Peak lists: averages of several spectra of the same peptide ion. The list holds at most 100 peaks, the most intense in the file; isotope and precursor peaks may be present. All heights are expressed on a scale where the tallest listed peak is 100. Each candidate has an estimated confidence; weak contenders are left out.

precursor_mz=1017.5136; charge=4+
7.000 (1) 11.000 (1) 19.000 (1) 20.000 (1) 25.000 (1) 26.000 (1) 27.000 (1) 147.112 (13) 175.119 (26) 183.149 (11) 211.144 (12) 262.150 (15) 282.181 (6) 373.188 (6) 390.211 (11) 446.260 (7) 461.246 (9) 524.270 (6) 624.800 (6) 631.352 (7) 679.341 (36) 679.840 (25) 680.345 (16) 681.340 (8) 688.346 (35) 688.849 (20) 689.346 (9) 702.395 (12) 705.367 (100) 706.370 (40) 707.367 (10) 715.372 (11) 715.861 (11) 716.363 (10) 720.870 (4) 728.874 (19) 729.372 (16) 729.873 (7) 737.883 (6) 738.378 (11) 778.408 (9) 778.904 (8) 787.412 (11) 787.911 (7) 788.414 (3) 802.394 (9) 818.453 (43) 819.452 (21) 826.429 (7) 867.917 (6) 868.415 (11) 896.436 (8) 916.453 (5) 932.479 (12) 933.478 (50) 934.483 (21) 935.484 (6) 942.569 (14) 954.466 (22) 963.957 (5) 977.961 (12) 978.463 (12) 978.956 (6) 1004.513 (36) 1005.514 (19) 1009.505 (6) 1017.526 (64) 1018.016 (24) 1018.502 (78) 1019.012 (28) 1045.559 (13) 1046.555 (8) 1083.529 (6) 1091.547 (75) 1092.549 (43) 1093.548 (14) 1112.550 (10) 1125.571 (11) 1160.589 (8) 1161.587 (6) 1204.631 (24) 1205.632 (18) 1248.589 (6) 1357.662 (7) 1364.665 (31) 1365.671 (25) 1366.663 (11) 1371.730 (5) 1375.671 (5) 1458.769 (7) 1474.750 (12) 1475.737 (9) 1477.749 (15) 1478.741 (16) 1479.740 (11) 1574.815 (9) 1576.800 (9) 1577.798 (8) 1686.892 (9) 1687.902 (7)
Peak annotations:
y1	175.119
y2	262.150
y3	390.211
y4	461.246
y6	705.367
y7	818.453
y8	933.478
y9	1004.513
y10	1091.547
y11	1204.631
y12	1364.665
y13	1477.749
y14	1576.800
y6-NH3	688.346
y8-NH3	916.453
prec++++	1017.526
internal LP-CO	183.149
internal LP	211.144
internal VLC(cam)	373.188
y6-NH3 isotope	689.346
y6 isotope	706.370
y6 2nd isotope	707.367
y7 isotope	819.452
y8 isotope	934.483
y8 2nd isotope	935.484
y9 isotope	1005.514
y10 isotope	1092.549
y10 2nd isotope	1093.548
y11 isotope	1205.632
y12 isotope	1365.671
y12 2nd isotope	1366.663
y13 isotope	1478.741
y13 2nd isotope	1479.740
y14 isotope	1577.798
Hits:
* DTGVC(cam)AASVRKFNQLATEIDNTVVLC(cam)ISADLPFAQSR (confidence 90%)
PTMs: carbamidomethylation on C5 and carbamidomethylation on C26 | Intensity explained: 55% | Bond coverage: 13 of 36 | Organism: Escherichia coli | Residues the ladder does not order: D1-V23, P32-F33

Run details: Taxon: Escherichia coli. Which fragmentation method? HCD.